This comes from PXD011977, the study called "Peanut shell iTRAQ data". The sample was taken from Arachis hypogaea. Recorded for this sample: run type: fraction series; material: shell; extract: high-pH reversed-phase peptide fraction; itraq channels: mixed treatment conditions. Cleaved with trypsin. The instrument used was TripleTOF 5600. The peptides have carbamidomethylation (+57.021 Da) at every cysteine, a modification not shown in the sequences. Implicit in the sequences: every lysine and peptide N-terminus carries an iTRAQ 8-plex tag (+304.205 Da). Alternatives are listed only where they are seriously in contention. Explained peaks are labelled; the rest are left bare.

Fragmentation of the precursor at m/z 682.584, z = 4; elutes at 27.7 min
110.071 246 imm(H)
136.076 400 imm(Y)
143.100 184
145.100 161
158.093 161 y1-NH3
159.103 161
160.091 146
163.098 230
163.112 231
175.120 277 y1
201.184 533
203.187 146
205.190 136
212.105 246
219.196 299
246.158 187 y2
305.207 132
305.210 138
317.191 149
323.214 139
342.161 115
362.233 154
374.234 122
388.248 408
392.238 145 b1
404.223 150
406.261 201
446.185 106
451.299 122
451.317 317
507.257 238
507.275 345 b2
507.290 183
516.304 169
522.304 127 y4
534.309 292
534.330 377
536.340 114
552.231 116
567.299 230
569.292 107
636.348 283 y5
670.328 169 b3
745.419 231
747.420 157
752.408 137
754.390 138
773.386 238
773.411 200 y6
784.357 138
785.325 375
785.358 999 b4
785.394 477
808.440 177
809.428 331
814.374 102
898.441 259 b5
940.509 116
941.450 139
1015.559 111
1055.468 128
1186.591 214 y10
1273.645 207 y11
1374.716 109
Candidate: SDYDIPTSGLTSGNELHNYIAR (almost certain, 99%)
PTMs: only the fixed ones | Formula: C111[13C]7H183N32[15N]O41 | Monoisotopic mass: 2726.3454 Da | Matched intensity: 30% | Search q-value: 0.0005 | Observed mass: 2726.307 Da